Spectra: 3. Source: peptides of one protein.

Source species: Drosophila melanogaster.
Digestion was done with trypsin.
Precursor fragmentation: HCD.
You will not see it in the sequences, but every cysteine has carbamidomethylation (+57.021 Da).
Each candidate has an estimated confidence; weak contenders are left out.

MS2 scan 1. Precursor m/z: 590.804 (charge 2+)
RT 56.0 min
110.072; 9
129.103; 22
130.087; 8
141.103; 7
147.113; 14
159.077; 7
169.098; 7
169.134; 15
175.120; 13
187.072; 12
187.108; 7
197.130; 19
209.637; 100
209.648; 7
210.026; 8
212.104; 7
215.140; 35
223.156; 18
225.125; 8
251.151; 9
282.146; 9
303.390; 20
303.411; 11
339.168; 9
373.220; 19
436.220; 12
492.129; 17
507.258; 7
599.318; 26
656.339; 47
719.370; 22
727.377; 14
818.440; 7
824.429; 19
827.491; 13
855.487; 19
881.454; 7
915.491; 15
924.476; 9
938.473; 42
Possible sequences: {"EIGGPAGPEPTR": "very high, 99%"}
Fragment annotation: y6 656.339, y10 938.473, a2 215.140, y5 599.318, y8 824.429, y3 373.220, y7 727.377, y1 175.120, b5-H2O 436.220, b3-H2O 282.146, b4-H2O 339.168, b2-H2O 225.125, internal GGP 212.104, y9 881.454, b6-H2O 507.258

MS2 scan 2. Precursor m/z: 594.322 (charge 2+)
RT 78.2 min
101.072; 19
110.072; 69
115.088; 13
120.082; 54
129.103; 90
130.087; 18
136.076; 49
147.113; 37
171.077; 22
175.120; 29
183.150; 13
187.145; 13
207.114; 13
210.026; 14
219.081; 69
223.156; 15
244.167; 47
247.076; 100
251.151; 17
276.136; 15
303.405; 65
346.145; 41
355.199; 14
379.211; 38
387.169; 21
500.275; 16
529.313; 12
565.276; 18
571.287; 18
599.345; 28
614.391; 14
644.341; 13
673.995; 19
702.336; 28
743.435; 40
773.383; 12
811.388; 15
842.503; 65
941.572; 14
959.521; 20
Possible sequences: {"DMVVEIKEPK": "very high, 99%"}
Fragment annotation: b2 247.076, y1-H2O 129.103, a2 219.081, y7 842.503, y2 244.167, b3 346.145, y6 743.435, y1 147.113, y1-NH3 130.087, internal EIKE 500.275, y3-H2O 355.199, y8 941.572, y5 614.391

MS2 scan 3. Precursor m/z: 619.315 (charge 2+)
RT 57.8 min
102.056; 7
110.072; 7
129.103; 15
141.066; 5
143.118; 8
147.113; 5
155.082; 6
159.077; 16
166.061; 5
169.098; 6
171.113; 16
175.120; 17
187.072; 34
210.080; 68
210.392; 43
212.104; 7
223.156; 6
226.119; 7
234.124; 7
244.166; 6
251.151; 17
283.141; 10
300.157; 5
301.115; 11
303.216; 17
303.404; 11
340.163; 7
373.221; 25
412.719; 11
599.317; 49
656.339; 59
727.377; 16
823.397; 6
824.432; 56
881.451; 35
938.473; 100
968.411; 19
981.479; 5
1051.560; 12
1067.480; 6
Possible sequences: {"GEIGGPAGPEPTR": "very high, 99%"}
Fragment annotation: y10 938.473, y6 656.339, y8 824.432, y5 599.317, y9 881.451, b2 187.072, y3 373.221, y1 175.120, internal IG 171.113, a2 159.077, y7 727.377, y11 1051.560, y8^2+ 412.719, internal GGPA 283.141, internal IG-CO 143.118, Imm-E 102.056, internal GPA 226.119, internal GGP 212.104, internal GP 155.082, internal PA 169.098, b3 300.157

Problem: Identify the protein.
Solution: Succinate dehydrogenase assembly factor 4, mitochondrial (Sirup, Q9VLU6).

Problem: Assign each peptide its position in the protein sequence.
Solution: DMVVEIKEPK (36-45), GEIGGPAGPEPTR (93-105), EIGGPAGPEPTR (94-105).

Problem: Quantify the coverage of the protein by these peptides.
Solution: 19% (23 of 118 residues).